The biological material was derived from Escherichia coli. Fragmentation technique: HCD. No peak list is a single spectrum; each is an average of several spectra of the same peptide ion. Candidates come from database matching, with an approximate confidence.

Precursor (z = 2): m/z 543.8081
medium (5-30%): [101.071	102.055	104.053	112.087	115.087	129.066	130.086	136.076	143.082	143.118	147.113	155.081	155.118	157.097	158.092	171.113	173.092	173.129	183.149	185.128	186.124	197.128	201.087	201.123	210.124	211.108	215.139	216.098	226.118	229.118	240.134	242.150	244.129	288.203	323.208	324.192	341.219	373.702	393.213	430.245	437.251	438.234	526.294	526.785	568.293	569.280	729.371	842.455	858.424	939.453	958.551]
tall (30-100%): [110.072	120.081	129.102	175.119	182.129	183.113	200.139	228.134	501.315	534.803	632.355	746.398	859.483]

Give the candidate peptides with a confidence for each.
QVLNMPTKR (prob. 99%)

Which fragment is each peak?
ion	m/z
y7+	859.483
y4+	501.315
a2+	200.139
y1+	175.119
precursor-H2O++	534.803
y6+	746.398
b2+	228.134
y5+	632.355
b2-H2O+	210.124
a1+	101.071
y6-NH3+	729.371
b5-H2O+	568.293
b4-NH3+	438.234
y7++	430.245
y7-NH3+	842.455
b3-NH3+	324.192
b2-NH3+	211.108
b3-H2O+	323.208
b3+	341.219
y8+	958.551
b4-H2O+	437.251
y1-NH3+	158.092
b5-NH3+	569.280
y6++	373.702
immonium M	104.053
immonium R-NH3	112.087

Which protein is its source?
3-octaprenyl-4-hydroxybenzoate carboxy-lyase (ubiD, P0AAB4), residues 116 to 124.

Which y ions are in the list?
y1, y4, y5, y6, y7 and y8.

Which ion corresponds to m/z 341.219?
m/z 341.219 corresponds to b3+, i.e. the first 3 residues (QVL), charge 1+.

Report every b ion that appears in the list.
b2 and b3.